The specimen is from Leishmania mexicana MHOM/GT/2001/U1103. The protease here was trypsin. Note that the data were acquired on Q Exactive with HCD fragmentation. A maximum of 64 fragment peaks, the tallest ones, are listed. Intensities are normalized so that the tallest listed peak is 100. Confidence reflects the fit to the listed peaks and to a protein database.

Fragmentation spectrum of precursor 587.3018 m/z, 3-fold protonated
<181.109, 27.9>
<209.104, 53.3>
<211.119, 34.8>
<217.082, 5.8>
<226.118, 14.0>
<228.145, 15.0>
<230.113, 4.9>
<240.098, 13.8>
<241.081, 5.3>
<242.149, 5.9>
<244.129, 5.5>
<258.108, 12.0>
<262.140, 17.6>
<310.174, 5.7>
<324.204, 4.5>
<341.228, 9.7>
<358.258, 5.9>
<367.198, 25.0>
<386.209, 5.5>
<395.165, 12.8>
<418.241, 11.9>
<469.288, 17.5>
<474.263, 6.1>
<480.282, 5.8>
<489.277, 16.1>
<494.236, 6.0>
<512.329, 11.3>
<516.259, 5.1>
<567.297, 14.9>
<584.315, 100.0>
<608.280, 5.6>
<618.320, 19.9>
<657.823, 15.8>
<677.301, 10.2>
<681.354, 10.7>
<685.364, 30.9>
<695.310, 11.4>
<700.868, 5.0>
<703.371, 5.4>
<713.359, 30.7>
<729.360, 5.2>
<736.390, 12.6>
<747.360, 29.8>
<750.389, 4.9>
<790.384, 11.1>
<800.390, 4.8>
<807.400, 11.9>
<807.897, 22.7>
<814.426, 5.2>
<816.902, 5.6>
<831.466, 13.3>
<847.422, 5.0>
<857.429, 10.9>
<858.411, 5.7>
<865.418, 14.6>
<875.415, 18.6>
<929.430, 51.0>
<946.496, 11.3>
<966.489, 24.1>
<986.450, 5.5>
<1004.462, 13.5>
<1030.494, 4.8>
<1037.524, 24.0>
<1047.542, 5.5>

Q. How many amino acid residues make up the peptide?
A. Length: 15 residues.

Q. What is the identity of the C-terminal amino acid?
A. The residue is lysine (K).

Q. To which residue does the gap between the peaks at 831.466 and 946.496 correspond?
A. The separation is 115.030, consistent with aspartate (D) at residue mass 115.027.

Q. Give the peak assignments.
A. 211.119 b2-NH3+, 228.145 b2+, 244.129 y2-H2O+, 262.140 y2+, 324.204 b3-NH3+, 341.228 b3+, 469.288 b4+, 584.315 b5+, 657.823 b11++, 685.364 a6+, 713.359 b6+, 807.400 b14++, 807.897 b14++ M+1, 831.466 y7+, 929.430 b8+, 946.496 y8+, 1047.542 y9+

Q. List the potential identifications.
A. ARLQDETDTQRLADK
Posterior probability: 0.99
Looks chimeric with: GIEQEEATAAR, 2+, precursor 587.79. Ions: 418.241 y4+, 489.277 y5+, 618.320 y6+, 747.360 y7+, 875.415 y8+, 1004.462 y9+